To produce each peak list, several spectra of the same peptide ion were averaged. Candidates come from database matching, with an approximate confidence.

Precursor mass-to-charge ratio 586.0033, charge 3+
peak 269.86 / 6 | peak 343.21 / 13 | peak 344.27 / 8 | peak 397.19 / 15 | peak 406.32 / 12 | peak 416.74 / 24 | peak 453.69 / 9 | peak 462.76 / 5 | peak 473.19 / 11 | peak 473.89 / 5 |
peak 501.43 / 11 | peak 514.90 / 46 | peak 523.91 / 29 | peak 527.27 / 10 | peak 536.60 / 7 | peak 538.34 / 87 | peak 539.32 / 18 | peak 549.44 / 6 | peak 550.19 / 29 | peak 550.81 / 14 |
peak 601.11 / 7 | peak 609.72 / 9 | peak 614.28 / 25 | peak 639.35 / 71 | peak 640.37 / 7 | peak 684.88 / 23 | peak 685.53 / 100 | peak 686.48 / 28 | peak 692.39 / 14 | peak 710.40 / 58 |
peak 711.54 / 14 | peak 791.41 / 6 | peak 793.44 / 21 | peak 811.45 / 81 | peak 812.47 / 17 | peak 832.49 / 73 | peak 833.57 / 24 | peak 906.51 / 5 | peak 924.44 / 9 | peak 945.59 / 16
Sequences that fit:
- (tmt)-SALLAFLTATPHER (confidence 99%)
PTMs: a TMT 6/10/11-plex tag on the N-terminus | Molecular formula: C77[13C]4H131N20[15N]O22 | Theoretical neutral mass: 1754.9882 Da | Bonds covered: 9 of 13 | Order taken from the database: S1-A2, L4-A5, P11-E13
Peaks accounted for: 269.86 y4++; 406.32 y7++; 462.76 y8++; 501.43 b3; 514.90 b8-H2O++; 523.91 b8++; 527.27 y9-H2O++; 536.60 y9++; 538.34 y4; 539.32 y4 M+1; 601.11 b10-H2O++; 639.35 y5; 640.37 y5 M+1; 684.88 y12++; 685.53 b5; 686.48 b5 M+1; 692.39 y6-H2O; 710.40 y6; 711.54 y6 M+1; 791.41 b13++; 793.44 y7-H2O; 811.45 y7; 812.47 y7 M+1; 832.49 b6; 833.57 b6 M+1; 906.51 y8-H2O; 924.44 y8; 945.59 b7

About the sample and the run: organism=Zea mays. Fragmentation was done with CID. Low-resolution MS/MS; allow 0.5 m/z on fragment masses.